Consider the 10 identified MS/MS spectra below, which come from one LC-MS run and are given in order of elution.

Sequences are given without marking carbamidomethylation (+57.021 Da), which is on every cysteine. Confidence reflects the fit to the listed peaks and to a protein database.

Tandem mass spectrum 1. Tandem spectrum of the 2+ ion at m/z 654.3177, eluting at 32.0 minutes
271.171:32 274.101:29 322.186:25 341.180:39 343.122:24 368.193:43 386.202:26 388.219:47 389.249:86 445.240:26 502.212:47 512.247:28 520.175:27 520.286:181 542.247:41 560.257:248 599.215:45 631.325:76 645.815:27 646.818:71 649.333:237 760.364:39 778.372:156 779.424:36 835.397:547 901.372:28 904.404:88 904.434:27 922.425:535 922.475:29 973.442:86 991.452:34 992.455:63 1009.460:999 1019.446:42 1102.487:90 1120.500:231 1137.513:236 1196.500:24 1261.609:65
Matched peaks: 271.171: a3 | 274.101: internal SGE | 368.193: b4-H2O | 386.202: b4 | 389.249: y3 | 512.247: b6-H2O | 520.286: y4 | 560.257: y10-H2O^2 | 631.325: y5-H2O | 649.333: y5 | 760.364: y6-H2O | 778.372: y6 | 835.397: y7 | 901.372: b9-H2O | 922.425: y8 | 991.452: y9-H2O | 1009.460: y9 | 1120.500: y10-NH3 | 1137.513: y10
Proposed sequence: GIQSSGEEMTLR (confidence 0.99)
Monoisotopic mass: 1306.6187 Da
Cleavages seen: 8 of 11

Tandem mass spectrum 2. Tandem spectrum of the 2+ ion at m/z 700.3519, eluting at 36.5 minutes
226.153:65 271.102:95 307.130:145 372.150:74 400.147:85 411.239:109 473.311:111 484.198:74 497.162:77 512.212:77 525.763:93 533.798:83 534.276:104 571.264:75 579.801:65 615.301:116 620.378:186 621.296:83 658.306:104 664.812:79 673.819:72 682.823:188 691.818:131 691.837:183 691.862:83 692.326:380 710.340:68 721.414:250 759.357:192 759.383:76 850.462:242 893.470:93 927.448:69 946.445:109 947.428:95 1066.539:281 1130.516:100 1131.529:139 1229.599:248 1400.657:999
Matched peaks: 615.301: y11^2 | 658.306: y6 | 691.837: precursor-NH3^2 | 759.357: y7 | 927.448: y8-H2O | 1130.516: y10 | 1131.529: y10 isotope | 1229.599: y11
Proposed sequence: GLVNAWTSATHDK (confidence 0.90)
Monoisotopic mass: 1398.6892 Da
Cleavages seen: 4 of 12

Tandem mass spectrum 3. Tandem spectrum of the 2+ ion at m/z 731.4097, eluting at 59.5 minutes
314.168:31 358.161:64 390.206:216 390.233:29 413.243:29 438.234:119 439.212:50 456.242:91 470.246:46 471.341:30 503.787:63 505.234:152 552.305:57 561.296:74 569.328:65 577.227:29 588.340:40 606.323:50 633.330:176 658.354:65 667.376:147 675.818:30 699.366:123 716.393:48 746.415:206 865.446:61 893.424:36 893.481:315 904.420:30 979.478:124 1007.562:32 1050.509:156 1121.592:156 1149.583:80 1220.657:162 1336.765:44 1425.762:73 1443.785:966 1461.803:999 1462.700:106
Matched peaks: 390.206: y4 | 438.234: b4-H2O | 439.212: b4-NH3 | 456.242: b4 | 503.787: y9^2 | 505.234: y5 | 552.305: b5-NH3 | 561.296: y10^2 | 569.328: b5 | 633.330: y6 | 667.376: y12^2 | 699.366: b6-NH3 | 716.393: b6 | 746.415: y7 | 893.481: y8 | 1121.592: y10 | 1220.657: y11 | 1461.803: precursor
Proposed sequence: QLVDIFIKDGASR (confidence 0.99)
Monoisotopic mass: 1460.7987 Da
Cleavages seen: 9 of 12

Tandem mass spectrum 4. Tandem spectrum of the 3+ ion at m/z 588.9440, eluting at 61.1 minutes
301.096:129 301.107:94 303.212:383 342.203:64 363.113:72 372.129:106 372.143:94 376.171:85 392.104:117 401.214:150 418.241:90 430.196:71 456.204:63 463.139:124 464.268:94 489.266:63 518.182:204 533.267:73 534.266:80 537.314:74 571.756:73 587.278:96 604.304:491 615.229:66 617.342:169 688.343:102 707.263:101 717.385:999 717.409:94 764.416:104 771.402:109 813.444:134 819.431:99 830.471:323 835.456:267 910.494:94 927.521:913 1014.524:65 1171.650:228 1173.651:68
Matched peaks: 303.212: y2 | 363.113: internal CAM | 376.171: internal MPF | 392.104: b3 | 401.214: y3-NH3 | 418.241: y3 | 463.139: b4 | 464.268: y8^2 | 533.267: y4 | 587.278: y5-NH3 | 604.304: y5 | 717.385: y6 | 813.444: y7-NH3 | 830.471: y7 | 910.494: y8-NH3 | 927.521: y8 | 1171.650: y10
Proposed sequence: ACCAMPFPIIADDKR (confidence 0.99)
Monoisotopic mass: 1763.8157 Da
Cleavages seen: 10 of 14

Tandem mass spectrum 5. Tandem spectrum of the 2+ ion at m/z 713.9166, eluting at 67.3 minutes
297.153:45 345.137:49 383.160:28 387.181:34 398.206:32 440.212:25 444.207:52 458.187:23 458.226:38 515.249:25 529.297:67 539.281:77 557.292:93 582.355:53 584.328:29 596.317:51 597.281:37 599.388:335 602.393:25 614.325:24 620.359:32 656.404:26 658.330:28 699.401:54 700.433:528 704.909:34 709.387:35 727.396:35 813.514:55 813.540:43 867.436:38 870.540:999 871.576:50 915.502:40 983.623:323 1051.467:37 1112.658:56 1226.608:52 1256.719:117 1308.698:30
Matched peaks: 297.153: b4-H2O | 444.207: b5 | 529.297: a6 | 539.281: b6-H2O | 557.292: b6 | 582.355: y5-NH3 | 599.388: y5 | 699.401: a8 | 700.433: y6 | 704.909: precursor-H2O^2 | 709.387: b8-H2O | 727.396: b8 | 813.514: y7 | 870.540: y8 | 983.623: y9 | 1112.658: y10 | 1256.719: y12
Proposed sequence: AVGSELGITPTIIR (confidence 0.99)
Monoisotopic mass: 1425.8191 Da
Cleavages seen: 7 of 13

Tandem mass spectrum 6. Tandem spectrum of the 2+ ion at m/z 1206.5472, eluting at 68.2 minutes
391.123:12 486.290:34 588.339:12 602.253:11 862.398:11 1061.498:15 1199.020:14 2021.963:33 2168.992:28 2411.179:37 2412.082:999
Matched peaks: 391.123: b3 | 486.290: y4 | 862.398: y7 | 1061.498: y9 | 2021.963: y17 | 2168.992: y18 | 2412.082: precursor
Proposed sequence: NEM(+15.99)PISCYQVLAQDCTPELK (confidence 0.90)
Monoisotopic mass: 2411.0807 Da
Cleavages seen: 5 of 19

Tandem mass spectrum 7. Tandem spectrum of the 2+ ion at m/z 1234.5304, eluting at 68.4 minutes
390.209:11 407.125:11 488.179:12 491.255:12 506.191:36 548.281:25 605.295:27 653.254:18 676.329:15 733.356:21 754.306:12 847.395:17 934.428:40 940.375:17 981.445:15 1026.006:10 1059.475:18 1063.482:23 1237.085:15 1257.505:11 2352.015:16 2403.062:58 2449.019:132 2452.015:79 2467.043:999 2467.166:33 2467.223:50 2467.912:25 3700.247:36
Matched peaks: 390.209: y3 | 407.125: b4 | 488.179: b5-H2O | 491.255: y4 | 506.191: b5 | 548.281: y5 | 605.295: y6 | 653.254: b6 | 676.329: y7 | 754.306: b7 | 847.395: y9-NH3 | 934.428: y10-NH3 | 940.375: b9 | 1063.482: y11-NH3
Proposed sequence: DSM(+15.99)GVFTDAGLMFESSTAGGTNTR (confidence 0.90)
Monoisotopic mass: 2467.0632 Da
Cleavages seen: 10 of 23

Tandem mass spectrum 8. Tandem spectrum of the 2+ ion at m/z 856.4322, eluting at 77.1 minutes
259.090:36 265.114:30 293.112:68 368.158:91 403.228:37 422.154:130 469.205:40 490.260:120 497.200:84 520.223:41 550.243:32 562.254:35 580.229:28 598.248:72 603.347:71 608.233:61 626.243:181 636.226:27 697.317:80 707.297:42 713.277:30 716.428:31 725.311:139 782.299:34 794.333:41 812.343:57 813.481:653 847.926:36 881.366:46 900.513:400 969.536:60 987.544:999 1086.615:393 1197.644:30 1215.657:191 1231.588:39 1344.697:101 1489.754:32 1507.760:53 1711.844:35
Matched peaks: 259.090: internal EE | 293.112: internal YE | 368.158: b3 | 403.228: y3 | 422.154: internal YEE | 469.205: a4 | 490.260: y4 | 497.200: b4 | 598.248: a5 | 603.347: y5 | 608.233: b5-H2O | 626.243: b5 | 697.317: a6 | 707.297: b6-H2O | 716.428: y6 | 725.311: b6 | 794.333: b7-H2O | 812.343: b7 | 813.481: y7 | 881.366: b8-H2O | 900.513: y8 | 969.536: y9-H2O | 987.544: y9 | 1086.615: y10 | 1197.644: y11-H2O | 1215.657: y11 | 1344.697: y12 | 1489.754: y13-H2O | 1507.760: y13 | 1711.844: precursor
Proposed sequence: GFYEEVSSPLLSEVR (confidence 0.99)
Monoisotopic mass: 1710.8465 Da
Cleavages seen: 11 of 14

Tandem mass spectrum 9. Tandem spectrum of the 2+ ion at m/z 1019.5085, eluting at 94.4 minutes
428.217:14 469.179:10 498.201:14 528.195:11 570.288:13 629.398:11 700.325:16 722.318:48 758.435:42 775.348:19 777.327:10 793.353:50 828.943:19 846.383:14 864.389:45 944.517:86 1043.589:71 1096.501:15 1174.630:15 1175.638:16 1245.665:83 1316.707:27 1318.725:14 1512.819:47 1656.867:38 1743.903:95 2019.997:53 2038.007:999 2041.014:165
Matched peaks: 469.179: b4 | 629.398: y6 | 722.318: b7 | 758.435: y7 | 775.348: b8-H2O | 793.353: b8 | 828.943: y16^2 | 846.383: b9-H2O | 864.389: b9 | 944.517: y8 | 1043.589: y9 | 1174.630: y10 | 1175.638: y10 isotope | 1245.665: y11 | 1316.707: y12 | 1512.819: y14 | 1656.867: y16 | 1743.903: y17 | 2038.007: precursor
Proposed sequence: YMSSGPVAAMVWEGLNVVK (confidence 0.99)
Monoisotopic mass: 2037.0064 Da
Cleavages seen: 11 of 18

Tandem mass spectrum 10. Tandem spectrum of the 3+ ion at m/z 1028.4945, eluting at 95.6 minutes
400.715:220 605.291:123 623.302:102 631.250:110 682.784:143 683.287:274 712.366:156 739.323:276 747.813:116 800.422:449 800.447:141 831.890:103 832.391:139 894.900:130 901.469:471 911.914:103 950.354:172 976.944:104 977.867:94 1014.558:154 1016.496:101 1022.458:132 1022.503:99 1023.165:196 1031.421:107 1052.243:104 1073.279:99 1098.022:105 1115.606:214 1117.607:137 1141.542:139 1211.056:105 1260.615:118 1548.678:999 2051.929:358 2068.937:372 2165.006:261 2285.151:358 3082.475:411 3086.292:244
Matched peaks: 400.715: y7^2 | 682.784: b10^2 | 739.323: b11^2 | 800.422: y7 | 894.900: b15-NH3^2 | 901.469: y8 | 950.354: b7 | 1014.558: y9 | 1022.503: precursor-H2O^3 | 1115.606: y10 | 1548.678: b12 | 2051.929: b17-H2O | 2165.006: b18-H2O
Proposed sequence: DHQQYDYLWDIAIGSYTLTPQLASER (confidence 0.90)
Monoisotopic mass: 3082.4672 Da
Cleavages seen: 8 of 25

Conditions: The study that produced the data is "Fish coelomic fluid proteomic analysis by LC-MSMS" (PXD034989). enzyme=trypsin. The measurements were made on timsTOF Pro.